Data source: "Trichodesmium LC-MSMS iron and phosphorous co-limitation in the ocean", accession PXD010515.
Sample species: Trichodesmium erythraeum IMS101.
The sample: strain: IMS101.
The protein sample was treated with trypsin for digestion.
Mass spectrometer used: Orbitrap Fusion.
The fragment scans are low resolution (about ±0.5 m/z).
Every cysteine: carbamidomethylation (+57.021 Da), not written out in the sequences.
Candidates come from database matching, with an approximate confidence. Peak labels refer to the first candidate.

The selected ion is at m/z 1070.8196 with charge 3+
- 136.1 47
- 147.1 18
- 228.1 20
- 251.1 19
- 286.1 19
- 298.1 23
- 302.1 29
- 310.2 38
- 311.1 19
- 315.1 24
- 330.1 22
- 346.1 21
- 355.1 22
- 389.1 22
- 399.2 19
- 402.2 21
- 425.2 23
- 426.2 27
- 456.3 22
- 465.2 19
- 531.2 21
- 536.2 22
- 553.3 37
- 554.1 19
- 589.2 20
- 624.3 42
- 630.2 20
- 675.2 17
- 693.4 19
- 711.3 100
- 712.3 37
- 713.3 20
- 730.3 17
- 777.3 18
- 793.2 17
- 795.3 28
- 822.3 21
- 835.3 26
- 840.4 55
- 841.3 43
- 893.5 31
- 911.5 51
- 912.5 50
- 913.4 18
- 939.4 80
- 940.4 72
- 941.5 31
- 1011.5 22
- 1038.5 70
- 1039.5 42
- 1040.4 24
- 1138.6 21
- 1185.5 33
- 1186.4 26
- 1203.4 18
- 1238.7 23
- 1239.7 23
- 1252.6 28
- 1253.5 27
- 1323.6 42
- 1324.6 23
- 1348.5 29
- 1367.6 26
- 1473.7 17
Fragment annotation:
- 147.1: y1
- 310.2: y2
- 425.2: y3
- 553.3: y4
- 624.3: y5
- 711.3: y6
- 840.4: y7
- 939.4: y8
- 1038.5: y9
- 1252.6: y11
- 1323.6: y12
- 251.1: b2
- 465.2: b4
- 795.3: b7
- 1203.4: b11
- 793.2: b14^2+
- 536.2: y4-17
- 693.4: y6-18
- 822.3: y7-18
- 346.1: b3-18
- 777.3: b7-18
- 1185.5: b11-18
- 1348.5: b12-18
- 136.1: imm(Y)
- 712.3: y6 isotope
- 1039.5: y9 isotope
- 1253.5: y11 isotope
- 1324.6: y12 isotope
Candidates, best first: {"YSLTDSQYSGTYFATMAADVVVESAQDYK": "very strong, 99%"}
Modified residues: none | Elemental formula: C142H208N32O51S | Monoisotopic mass: 3209.4387 Da | Precursor error: -0.5 ppm | Matched intensity: 51% | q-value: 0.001 | Precursor neutral mass: 3209.437 Da